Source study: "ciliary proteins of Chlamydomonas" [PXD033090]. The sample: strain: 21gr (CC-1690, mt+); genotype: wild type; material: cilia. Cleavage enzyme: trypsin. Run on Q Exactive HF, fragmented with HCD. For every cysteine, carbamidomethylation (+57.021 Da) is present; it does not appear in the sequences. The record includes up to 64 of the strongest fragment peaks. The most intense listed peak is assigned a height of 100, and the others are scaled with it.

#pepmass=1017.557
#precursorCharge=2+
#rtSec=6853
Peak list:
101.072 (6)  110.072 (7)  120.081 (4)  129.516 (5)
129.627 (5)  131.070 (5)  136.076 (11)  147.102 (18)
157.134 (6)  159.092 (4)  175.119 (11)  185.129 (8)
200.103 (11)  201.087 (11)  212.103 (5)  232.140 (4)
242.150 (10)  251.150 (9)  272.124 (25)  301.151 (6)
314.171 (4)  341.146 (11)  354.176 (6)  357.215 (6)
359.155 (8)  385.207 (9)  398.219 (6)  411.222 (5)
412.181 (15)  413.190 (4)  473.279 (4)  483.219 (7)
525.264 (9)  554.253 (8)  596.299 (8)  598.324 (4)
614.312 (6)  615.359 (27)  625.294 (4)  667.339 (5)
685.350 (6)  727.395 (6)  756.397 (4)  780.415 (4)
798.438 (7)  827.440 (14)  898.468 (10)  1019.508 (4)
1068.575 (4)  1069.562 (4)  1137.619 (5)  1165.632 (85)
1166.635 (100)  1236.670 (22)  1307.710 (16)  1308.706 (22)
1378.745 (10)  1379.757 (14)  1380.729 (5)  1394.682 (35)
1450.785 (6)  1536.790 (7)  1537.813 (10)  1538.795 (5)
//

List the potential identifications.
AEALLSAAAAPGLAPDAAAGLGR
Probability correct: 0.99

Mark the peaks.
175.119 y1 | 232.140 y2 | 473.279 y5 | 615.359 y7 | 827.440 y9 | 898.468 y10 | 1068.575 y12 | 1165.632 y13 | 1236.670 y14 | 1307.710 y15 | 1378.745 y16 | 1536.790 y18 | 201.087 b2 | 272.124 b3 | 385.207 b4 | 727.395 b8 | 798.438 b9 | 598.324 y7-NH3 | 780.415 b9-H2O | 357.215 a4 | 200.103 AAG internal | 242.150 GLA internal | 301.151 SAAA internal | 314.171 EAL internal | 483.219 PDAAAG internal | 1166.635 y13 iso1 | 1308.706 y15 iso1 | 1379.757 y16 iso1